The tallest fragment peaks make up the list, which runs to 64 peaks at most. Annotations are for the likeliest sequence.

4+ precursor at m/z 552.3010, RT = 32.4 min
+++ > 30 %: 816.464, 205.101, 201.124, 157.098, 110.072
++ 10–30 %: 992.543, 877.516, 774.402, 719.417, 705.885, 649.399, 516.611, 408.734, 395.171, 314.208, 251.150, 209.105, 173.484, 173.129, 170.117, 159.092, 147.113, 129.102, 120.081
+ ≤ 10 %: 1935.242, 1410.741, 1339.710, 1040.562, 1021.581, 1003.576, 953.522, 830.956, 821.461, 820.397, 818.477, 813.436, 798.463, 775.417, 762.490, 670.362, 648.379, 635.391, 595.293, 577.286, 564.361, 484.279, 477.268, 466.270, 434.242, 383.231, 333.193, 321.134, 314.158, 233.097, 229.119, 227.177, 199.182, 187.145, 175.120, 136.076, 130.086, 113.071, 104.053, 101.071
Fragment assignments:
immonium H	110.07
a2	205.10
y6	816.46
int. SL	201.12
int. SL-CO	173.13
y6²⁺	408.73
int. SLI	314.21
int. LH	251.15
y13²⁺	774.40
y1-H2O	129.10
int. HA	209.11
y1	147.11
immonium W	159.09
y5	719.42
y13³⁺	516.61
y12²⁺	705.89
int. HAAD	395.17
y11²⁺	670.36
int. LI-CO	199.18
immonium M	104.05
int. PAK(hib)	383.23
y1-NH3	130.09
b2	233.10
y11	1339.71
y2	333.19
y14²⁺	830.96
y4	648.38
y8	1040.56
y7²⁺	477.27
y3	434.24
int. PAK(hib)T	484.28
int. LI	227.18
y7	953.52
y6-H2O	798.46
int. DI	229.12
y12	1410.74
Putative peptide: TMSLILHAADISHPAK(hib)TWK - 0.90
Modifications: hydroxyisobutyrylation on K16; Formula: C100H160N26O28S; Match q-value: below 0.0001; Neutral mass: 2205.175 Da

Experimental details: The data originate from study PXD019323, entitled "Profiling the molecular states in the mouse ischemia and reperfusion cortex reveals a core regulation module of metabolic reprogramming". organism=Mus musculus. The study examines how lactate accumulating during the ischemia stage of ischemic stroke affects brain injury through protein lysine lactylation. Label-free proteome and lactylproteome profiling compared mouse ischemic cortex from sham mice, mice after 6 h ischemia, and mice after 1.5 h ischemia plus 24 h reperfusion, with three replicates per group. The sample was digested using trypsin. The fragmentation method was HCD, and the measurements were made on Q Exactive Plus.